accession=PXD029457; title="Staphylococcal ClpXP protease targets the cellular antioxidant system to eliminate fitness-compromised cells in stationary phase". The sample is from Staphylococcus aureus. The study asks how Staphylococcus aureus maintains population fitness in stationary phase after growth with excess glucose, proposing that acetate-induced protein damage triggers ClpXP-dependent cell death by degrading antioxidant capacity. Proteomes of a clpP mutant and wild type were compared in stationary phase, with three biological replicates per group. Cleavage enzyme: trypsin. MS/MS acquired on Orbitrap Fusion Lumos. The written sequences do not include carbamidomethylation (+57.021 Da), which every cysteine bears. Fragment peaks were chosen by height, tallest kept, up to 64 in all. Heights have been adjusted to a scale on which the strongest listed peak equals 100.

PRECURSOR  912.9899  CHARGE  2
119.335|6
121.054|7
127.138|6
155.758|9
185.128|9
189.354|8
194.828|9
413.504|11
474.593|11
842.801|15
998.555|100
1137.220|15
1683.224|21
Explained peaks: 998.56 -> y(9); 185.13 -> b(2)
Candidate: AILEGQTNPPTLNSEIK
Confidence in the match: possible
Measured neutral mass: 1823.965 Da